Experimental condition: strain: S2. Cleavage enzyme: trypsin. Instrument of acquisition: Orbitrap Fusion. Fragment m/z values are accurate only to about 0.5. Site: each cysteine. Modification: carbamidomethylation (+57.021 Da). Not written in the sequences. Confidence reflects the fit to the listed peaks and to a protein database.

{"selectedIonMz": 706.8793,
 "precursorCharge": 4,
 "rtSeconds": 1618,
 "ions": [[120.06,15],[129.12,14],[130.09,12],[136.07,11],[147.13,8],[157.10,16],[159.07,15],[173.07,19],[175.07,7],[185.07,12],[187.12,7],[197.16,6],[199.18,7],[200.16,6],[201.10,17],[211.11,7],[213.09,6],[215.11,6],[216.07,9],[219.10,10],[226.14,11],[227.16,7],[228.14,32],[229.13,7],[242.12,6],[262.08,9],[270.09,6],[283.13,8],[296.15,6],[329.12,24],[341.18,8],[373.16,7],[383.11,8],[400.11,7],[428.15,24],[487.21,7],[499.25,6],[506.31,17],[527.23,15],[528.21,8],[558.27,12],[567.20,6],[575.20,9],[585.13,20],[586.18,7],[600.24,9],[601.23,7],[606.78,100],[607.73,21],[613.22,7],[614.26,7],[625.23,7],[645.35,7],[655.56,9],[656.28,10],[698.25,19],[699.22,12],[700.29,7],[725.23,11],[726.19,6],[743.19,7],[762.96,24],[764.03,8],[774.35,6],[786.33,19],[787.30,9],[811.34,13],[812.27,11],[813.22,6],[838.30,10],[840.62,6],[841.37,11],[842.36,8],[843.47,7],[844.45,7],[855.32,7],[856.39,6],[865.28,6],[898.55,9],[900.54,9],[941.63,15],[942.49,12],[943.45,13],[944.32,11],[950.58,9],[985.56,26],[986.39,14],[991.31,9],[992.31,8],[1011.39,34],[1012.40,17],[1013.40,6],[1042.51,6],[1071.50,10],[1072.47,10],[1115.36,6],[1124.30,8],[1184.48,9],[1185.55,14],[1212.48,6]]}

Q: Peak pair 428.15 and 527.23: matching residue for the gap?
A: Measured gap 99.08 versus residue mass 99.07: a match to valine (V).

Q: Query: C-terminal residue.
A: Residue: lysine (K).

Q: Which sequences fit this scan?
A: AEQVVSQLSSDGVLTVSIPKPQAVEDK
Confidence in the match: almost certain

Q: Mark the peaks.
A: {"y1": 147.13, "a2": 173.07, "b2": 201.10, "y2": 262.08, "b3": 329.12, "y3-H2O": 373.16, "b4": 428.15, "a5": 499.25, "b5": 527.23, "y11^2": 606.78, "y14^2": 762.96, "y7": 786.33, "y7 13C": 787.30, "b8": 855.32, "y17^2 or b18-H2O^2": 898.55, "y19^2": 985.56, "y9": 1011.39, "b12-NH3": 1184.48}

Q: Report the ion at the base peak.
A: The peak at m/z 606.78 is y11^2: the last 11 residues (SIPKPQAVEDK), charge 2+.

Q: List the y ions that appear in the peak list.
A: y1, y2, y7, y9, y11, y14 and y19.

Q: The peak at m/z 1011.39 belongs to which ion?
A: The peak at m/z 1011.39 belongs to y9, i.e. the last 9 residues (PKPQAVEDK), charge 1+.

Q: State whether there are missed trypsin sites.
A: There are none.